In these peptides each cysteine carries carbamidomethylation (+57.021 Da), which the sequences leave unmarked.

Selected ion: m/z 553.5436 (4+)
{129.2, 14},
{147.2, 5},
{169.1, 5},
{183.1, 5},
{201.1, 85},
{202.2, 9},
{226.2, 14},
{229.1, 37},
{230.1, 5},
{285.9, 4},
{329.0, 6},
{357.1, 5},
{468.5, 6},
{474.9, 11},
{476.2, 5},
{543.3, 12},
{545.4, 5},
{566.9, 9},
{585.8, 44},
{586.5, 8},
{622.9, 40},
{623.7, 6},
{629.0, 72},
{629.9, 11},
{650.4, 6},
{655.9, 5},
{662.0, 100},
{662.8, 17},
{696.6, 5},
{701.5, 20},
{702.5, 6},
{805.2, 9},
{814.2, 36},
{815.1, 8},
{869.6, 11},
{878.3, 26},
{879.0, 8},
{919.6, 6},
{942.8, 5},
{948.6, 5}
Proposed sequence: DLVEGAPKPVKEGATKDEAEK
Match probability: 99%
Close rivals: none
Modified residues: none | Elemental formula: C95H159N25O35 | Calculated mass: 2210.1430 Da | Matched intensity: 72% | Organism: Methylorubrum extorquens | Observed mass: 2210.145 Da | Order taken from the database: D1-L2, P7-K8, P9-E12, G13-A14, T15-D17, E18-E20
Peak assignments:
- 662.0: y19+++
- 201.1: a2
- 629.0: y18+++
- 585.8: y17+++
- 229.1: b2
- 814.2: y15++
- 878.3: y17++
- 701.5: y13++
- 129.2: y1-H2O
- 543.3: y15+++
- 474.9: y9++
- 805.2: y15-H2O++
- 566.9: y16+++
- 329.0: y3-H2O
- 948.6: y9
- 696.6: b14++
- 476.2: y4
- 942.8: y18++
- 147.2: y1

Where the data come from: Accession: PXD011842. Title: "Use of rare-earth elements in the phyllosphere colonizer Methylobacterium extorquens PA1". organism=Methylorubrum extorquens PA1. enzyme=trypsin. How were the spectra acquired? On Orbitrap Fusion, using HCD. The fragment scans are low resolution (about ±0.5 m/z).